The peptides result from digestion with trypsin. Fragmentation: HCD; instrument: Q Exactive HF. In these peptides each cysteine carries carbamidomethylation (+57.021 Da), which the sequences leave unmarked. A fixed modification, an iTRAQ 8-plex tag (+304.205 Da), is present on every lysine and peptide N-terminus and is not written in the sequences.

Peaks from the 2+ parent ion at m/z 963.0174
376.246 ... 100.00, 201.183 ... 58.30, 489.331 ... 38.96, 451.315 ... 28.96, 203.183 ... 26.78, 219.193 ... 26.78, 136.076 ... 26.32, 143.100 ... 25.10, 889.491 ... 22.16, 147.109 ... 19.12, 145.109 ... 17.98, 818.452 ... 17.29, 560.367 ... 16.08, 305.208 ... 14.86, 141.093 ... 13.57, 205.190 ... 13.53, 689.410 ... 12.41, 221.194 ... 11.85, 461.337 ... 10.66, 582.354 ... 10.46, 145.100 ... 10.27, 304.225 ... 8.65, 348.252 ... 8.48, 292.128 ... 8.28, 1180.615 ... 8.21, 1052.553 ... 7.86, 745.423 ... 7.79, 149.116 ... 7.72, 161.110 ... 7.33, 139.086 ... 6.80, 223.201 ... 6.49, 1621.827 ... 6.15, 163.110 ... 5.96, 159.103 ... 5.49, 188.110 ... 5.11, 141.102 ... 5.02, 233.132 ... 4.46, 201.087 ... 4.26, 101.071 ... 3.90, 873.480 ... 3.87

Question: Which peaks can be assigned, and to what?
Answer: 451.315 [y1+ +K], 582.354 [y2+ +M], 745.423 [y3+ +Y], 873.480 [y4+ +Q], 376.246 [b1+ +A], 489.331 [b2+ +I], 560.367 [b3+ +A], 689.410 [b4+ +E], 818.452 [b5+ +E], 889.491 [b6+ +A], 1052.553 [b7+ +Y], 1180.615 [b8+ +Q], 348.252 [a1+], 461.337 [a2+], 201.087 [int AE], 292.128 [int YQ], 101.071 [imm. Q], 136.076 [imm. Y], 305.208 [whole tag]

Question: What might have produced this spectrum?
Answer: AIAEEAYQYMK - almost certain, 99%